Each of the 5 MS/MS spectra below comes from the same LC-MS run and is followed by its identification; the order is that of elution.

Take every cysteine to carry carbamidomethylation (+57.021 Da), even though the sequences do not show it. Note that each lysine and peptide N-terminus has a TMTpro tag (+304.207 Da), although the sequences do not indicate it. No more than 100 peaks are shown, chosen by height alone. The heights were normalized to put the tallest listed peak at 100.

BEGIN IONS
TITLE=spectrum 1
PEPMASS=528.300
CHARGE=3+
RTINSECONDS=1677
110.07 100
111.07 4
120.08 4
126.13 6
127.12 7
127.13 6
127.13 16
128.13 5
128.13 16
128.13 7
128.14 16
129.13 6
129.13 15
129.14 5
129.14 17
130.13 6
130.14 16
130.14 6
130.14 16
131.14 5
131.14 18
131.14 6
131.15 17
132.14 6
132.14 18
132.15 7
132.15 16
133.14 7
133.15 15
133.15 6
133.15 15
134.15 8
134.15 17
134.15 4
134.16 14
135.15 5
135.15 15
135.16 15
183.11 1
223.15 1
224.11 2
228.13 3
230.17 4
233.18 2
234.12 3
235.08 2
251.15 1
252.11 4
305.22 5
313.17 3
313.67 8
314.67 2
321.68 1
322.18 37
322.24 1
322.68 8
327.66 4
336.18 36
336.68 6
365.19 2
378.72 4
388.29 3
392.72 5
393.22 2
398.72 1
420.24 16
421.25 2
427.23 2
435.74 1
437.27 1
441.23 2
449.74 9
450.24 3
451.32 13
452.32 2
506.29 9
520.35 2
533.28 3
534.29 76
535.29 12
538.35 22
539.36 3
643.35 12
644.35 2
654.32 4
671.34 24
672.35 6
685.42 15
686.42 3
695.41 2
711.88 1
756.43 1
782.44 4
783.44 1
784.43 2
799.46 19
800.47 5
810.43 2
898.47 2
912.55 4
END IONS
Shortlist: {"DNHLNFSK": 0.99}
Calculated mass: 1581.8760 Da
Bonds covered: 7 of 7
Neutral mass: 1581.878 Da
Interpreted peaks: 110.07 imm(H) | 111.07 imm(H) 13C | 120.08 imm(F) | 126.13 reporter | 127.12 reporter | 127.13 reporter | 127.13 reporter | 128.13 reporter | 128.13 reporter | 128.13 reporter | 128.14 reporter | 129.13 reporter | 129.13 reporter | 129.14 reporter | 129.14 reporter | 130.13 reporter | 130.14 reporter | 130.14 reporter | 130.14 reporter | 131.14 reporter | 131.14 reporter | 131.14 reporter | 131.15 reporter | 132.14 reporter | 132.14 reporter | 132.15 reporter | 132.15 reporter | 133.14 reporter | 133.15 reporter | 133.15 reporter | 133.15 reporter | 134.15 reporter | 134.15 reporter | 134.15 reporter | 134.16 reporter | 135.15 reporter | 135.15 reporter | 135.16 reporter | 223.15 int. HL-CO | 224.11 int. NH-CO | 228.13 int. LN | 251.15 int. HL | 252.11 int. NH | 305.22 cleaved tag | 327.66 b(3)-NH3++ | 336.18 b(3)++ | 336.68 b(3)++ 13C | 365.19 int. NHL | 392.72 b(4)++ | 393.22 b(4)++ 13C | 420.24 b(1) | 421.25 b(1) 13C | 441.23 b(5)-NH3++ | 449.74 b(5)++ | 450.24 b(5)++ 13C | 451.32 y(1) | 452.32 y(1) 13C | 506.29 a(2) | 520.35 y(2)-H2O | 534.29 b(2) | 535.29 b(2) 13C | 538.35 y(2) | 539.36 y(2) 13C | 643.35 a(3) | 644.35 a(3) 13C | 654.32 b(3)-NH3 | 671.34 b(3) | 672.35 b(3) 13C | 685.42 y(3) | 686.42 y(3) 13C | 756.43 a(4) | 782.44 y(4)-NH3 | 783.44 y(4)-NH3 13C | 784.43 b(4) | 799.46 y(4) | 800.47 y(4) 13C | 898.47 b(5) | 912.55 y(5)

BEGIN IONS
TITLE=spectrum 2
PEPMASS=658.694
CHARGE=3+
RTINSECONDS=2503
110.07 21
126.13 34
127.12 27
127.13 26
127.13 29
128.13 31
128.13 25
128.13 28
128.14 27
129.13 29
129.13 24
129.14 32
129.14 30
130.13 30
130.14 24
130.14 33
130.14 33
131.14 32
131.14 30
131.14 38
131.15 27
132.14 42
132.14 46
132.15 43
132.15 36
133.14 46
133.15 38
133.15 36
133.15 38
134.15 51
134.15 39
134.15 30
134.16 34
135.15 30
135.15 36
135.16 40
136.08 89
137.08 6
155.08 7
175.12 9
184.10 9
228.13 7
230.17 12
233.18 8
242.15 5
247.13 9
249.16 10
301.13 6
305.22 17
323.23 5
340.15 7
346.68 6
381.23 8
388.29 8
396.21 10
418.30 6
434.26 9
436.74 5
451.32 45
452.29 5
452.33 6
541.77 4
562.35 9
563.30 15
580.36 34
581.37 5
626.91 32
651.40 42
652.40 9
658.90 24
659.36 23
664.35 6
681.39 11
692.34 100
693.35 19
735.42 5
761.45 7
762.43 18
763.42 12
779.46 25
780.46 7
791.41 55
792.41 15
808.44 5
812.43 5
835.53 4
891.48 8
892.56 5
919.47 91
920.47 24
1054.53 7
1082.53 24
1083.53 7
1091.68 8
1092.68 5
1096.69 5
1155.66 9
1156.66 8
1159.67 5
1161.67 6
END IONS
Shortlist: {"EEEVQYIQAEK": 0.99}
Calculated mass: 1973.0603 Da
Bonds covered: 10 of 10
Neutral mass: 1973.060 Da
Interpreted peaks: 126.13 reporter | 127.12 reporter | 127.13 reporter | 127.13 reporter | 128.13 reporter | 128.13 reporter | 128.13 reporter | 128.14 reporter | 129.13 reporter | 129.13 reporter | 129.14 reporter | 129.14 reporter | 130.13 reporter | 130.14 reporter | 130.14 reporter | 130.14 reporter | 131.14 reporter | 131.14 reporter | 131.14 reporter | 131.15 reporter | 132.14 reporter | 132.14 reporter | 132.15 reporter | 132.15 reporter | 133.14 reporter | 133.15 reporter | 133.15 reporter | 133.15 reporter | 134.15 reporter | 134.15 reporter | 134.15 reporter | 134.16 reporter | 135.15 reporter | 135.15 reporter | 135.16 reporter | 136.08 imm(Y) | 137.08 imm(Y) 13C | 228.13 int. VQ | 242.15 int. IQ | 305.22 cleaved tag | 381.23 y(4)-H2O++ | 434.26 b(1) | 451.32 y(1) | 452.33 y(1) 13C | 562.35 y(2)-H2O | 563.30 b(2) | 580.36 y(2) | 581.37 y(2) 13C | 651.40 y(3) | 652.40 y(3) 13C | 664.35 a(3) | 692.34 b(3) | 693.35 b(3) 13C | 761.45 y(4)-H2O | 762.43 y(4)-NH3 | 763.42 a(4) | 779.46 y(4) | 780.46 y(4) 13C | 791.41 b(4) | 792.41 b(4) 13C | 891.48 a(5) | 919.47 b(5) | 920.47 b(5) 13C | 1082.53 b(6) | 1083.53 b(6) 13C

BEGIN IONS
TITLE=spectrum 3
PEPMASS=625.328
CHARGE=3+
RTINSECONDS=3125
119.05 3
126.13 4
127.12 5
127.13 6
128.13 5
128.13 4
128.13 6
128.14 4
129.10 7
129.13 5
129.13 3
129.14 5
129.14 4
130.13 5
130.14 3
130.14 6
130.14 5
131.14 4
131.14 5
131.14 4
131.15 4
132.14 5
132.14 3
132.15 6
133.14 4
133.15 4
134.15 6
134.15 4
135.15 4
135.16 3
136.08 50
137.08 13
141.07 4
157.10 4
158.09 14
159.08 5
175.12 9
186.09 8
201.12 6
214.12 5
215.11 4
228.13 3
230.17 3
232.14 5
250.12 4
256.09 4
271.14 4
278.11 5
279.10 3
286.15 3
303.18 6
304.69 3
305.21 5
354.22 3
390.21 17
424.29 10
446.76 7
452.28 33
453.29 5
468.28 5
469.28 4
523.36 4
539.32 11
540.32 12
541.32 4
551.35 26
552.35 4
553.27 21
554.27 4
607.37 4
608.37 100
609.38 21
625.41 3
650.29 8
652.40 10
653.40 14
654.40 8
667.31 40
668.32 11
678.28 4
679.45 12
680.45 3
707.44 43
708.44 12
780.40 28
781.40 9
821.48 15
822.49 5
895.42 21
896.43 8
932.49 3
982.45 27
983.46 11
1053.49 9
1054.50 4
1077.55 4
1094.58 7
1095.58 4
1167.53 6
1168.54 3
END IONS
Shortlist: {"FVGVNASDINYSAGR": 0.99}
Calculated mass: 1872.9655 Da
Bonds covered: 14 of 14
Neutral mass: 1872.962 Da
Interpreted peaks: 126.13 reporter | 127.12 reporter | 127.13 reporter | 128.13 reporter | 128.13 reporter | 128.13 reporter | 128.14 reporter | 129.10 int. VG-CO | 129.13 reporter | 129.13 reporter | 129.14 reporter | 129.14 reporter | 130.13 reporter | 130.14 reporter | 130.14 reporter | 130.14 reporter | 131.14 reporter | 131.14 reporter | 131.14 reporter | 131.15 reporter | 132.14 reporter | 132.14 reporter | 132.15 reporter | 133.14 reporter | 133.15 reporter | 134.15 reporter | 134.15 reporter | 135.15 reporter | 135.16 reporter | 136.08 imm(Y) | 137.08 imm(Y) 13C | 141.07 int. AS-H2O | 157.10 int. VG | 158.09 y(1)-NH3 | 159.08 int. AS | 175.12 y(1) | 186.09 int. NA | 214.12 int. VN | 215.11 y(2)-NH3 | 228.13 int. IN | 232.14 y(2) | 250.12 int. NY-CO | 271.14 int. GVN | 278.11 int. NY | 286.15 y(3)-NH3 | 303.18 y(3) | 305.21 cleaved tag | 390.21 y(4) | 424.29 a(1) | 452.28 b(1) | 453.29 b(1) 13C | 523.36 a(2) | 551.35 b(2) | 552.35 b(2) 13C | 553.27 y(5) | 554.27 y(5) 13C | 608.37 b(3) | 609.38 b(3) 13C | 650.29 y(6)-NH3 | 667.31 y(6) | 668.32 y(6) 13C | 679.45 a(4) | 680.45 a(4) 13C | 707.44 b(4) | 708.44 b(4) 13C | 780.40 y(7) | 781.40 y(7) 13C | 821.48 b(5) | 822.49 b(5) 13C | 895.42 y(8) | 896.43 y(8) 13C | 982.45 y(9) | 983.46 y(9) 13C | 1053.49 y(10) | 1054.50 y(10) 13C | 1077.55 b(8)-NH3 | 1094.58 b(8) | 1095.58 b(8) 13C | 1167.53 y(11) | 1168.54 y(11) 13C

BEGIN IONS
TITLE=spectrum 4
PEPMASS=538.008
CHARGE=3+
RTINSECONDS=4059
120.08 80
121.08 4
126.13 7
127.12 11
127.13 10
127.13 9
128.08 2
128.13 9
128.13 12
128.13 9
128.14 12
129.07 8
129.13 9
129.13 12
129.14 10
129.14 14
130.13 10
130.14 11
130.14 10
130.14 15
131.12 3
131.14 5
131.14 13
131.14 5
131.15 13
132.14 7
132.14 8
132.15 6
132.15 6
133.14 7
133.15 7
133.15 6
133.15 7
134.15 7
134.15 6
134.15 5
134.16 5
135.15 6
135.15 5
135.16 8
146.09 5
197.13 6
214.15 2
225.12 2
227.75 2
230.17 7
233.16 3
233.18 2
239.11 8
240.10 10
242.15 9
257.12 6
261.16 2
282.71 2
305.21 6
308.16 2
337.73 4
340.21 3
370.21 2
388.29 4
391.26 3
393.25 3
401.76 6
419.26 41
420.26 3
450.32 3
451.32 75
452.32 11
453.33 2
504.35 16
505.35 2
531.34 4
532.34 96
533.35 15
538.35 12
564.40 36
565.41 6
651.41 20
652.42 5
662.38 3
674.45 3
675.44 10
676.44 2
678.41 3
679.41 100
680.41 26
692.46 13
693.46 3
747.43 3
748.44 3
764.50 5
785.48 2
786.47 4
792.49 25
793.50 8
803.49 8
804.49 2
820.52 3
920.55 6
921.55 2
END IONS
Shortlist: {"NLFIQQIK": 0.99}
Calculated mass: 1611.0005 Da
Bonds covered: 7 of 7
Neutral mass: 1611.002 Da
Interpreted peaks: 120.08 imm(F) | 121.08 imm(F) 13C | 126.13 reporter | 127.12 reporter | 127.13 reporter | 127.13 reporter | 128.13 reporter | 128.13 reporter | 128.13 reporter | 128.14 reporter | 129.13 reporter | 129.13 reporter | 129.14 reporter | 129.14 reporter | 130.13 reporter | 130.14 reporter | 130.14 reporter | 130.14 reporter | 131.14 reporter | 131.14 reporter | 131.14 reporter | 131.15 reporter | 132.14 reporter | 132.14 reporter | 132.15 reporter | 132.15 reporter | 133.14 reporter | 133.15 reporter | 133.15 reporter | 133.15 reporter | 134.15 reporter | 134.15 reporter | 134.15 reporter | 134.16 reporter | 135.15 reporter | 135.15 reporter | 135.16 reporter | 214.15 int. IQ-CO | 233.16 int. LF-CO | 242.15 int. IQ | 257.12 int. QQ | 261.16 int. LF | 282.71 y(2)++ | 305.21 cleaved tag | 370.21 int. IQQ | 391.26 a(1) | 419.26 b(1) | 420.26 b(1) 13C | 451.32 y(1) | 452.32 y(1) 13C | 453.33 y(1) 13C2 | 504.35 a(2) | 505.35 a(2) 13C | 532.34 b(2) | 533.35 b(2) 13C | 564.40 y(2) | 565.41 y(2) 13C | 651.41 a(3) | 652.42 a(3) 13C | 662.38 b(3)-NH3 | 674.45 y(3)-H2O | 675.44 y(3)-NH3 | 676.44 y(3)-NH3 13C | 679.41 b(3) | 680.41 b(3) 13C | 692.46 y(3) | 693.46 y(3) 13C | 764.50 a(4) | 792.49 b(4) | 793.50 b(4) 13C | 803.49 y(4)-NH3 | 804.49 y(4)-NH3 13C | 820.52 y(4) | 920.55 b(5) | 921.55 b(5) 13C

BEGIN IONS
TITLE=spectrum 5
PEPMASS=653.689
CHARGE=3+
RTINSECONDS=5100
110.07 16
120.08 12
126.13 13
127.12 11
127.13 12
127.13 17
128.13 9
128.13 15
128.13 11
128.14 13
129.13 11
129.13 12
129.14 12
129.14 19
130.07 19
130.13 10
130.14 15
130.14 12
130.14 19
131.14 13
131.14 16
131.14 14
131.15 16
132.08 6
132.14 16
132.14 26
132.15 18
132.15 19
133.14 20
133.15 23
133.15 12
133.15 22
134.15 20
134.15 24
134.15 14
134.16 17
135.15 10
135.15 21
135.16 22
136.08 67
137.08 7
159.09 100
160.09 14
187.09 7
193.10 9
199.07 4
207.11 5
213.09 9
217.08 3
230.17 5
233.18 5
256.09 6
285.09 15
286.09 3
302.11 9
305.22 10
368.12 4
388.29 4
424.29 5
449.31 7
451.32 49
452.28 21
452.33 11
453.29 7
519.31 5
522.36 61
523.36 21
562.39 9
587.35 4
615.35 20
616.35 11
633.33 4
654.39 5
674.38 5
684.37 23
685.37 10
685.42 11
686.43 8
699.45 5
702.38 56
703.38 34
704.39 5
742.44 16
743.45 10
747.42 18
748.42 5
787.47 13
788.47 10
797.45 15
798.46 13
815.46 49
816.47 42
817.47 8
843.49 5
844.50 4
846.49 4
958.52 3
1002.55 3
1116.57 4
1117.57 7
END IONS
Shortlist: {"FYSLWDTGYAK": 0.99}
Calculated mass: 1958.0435 Da
Bonds covered: 10 of 10
Neutral mass: 1958.045 Da
Interpreted peaks: 120.08 imm(F) | 126.13 reporter | 127.12 reporter | 127.13 reporter | 127.13 reporter | 128.13 reporter | 128.13 reporter | 128.13 reporter | 128.14 reporter | 129.13 reporter | 129.13 reporter | 129.14 reporter | 129.14 reporter | 130.13 reporter | 130.14 reporter | 130.14 reporter | 130.14 reporter | 131.14 reporter | 131.14 reporter | 131.14 reporter | 131.15 reporter | 132.14 reporter | 132.14 reporter | 132.15 reporter | 132.15 reporter | 133.14 reporter | 133.15 reporter | 133.15 reporter | 133.15 reporter | 134.15 reporter | 134.15 reporter | 134.15 reporter | 134.16 reporter | 135.15 reporter | 135.15 reporter | 135.16 reporter | 136.08 imm(Y) | 137.08 imm(Y) 13C | 159.09 imm(W) | 160.09 imm(W) 13C | 199.07 int. DT-H2O | 217.08 int. DT | 302.11 int. WD | 305.22 cleaved tag | 424.29 a(1) | 451.32 y(1) | 452.28 b(1) | 452.33 y(1) 13C | 453.29 b(1) 13C | 522.36 y(2) | 523.36 y(2) 13C | 587.35 a(2) | 615.35 b(2) | 616.35 b(2) 13C | 674.38 a(3) | 684.37 b(3)-H2O | 685.37 b(3)-H2O 13C | 685.42 y(3) | 686.43 y(3) 13C | 702.38 b(3) | 703.38 b(3) 13C | 704.39 b(3) 13C2 | 742.44 y(4) | 743.45 y(4) 13C | 787.47 a(4) | 788.47 a(4) 13C | 797.45 b(4)-H2O | 798.46 b(4)-H2O 13C | 815.46 b(4) | 816.47 b(4) 13C | 817.47 b(4) 13C2 | 843.49 y(5) | 844.50 y(5) 13C | 958.52 y(6) | 1116.57 b(6)

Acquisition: Material from Homo sapiens was analysed. Protease: trypsin. MS2 fragmentation method: HCD.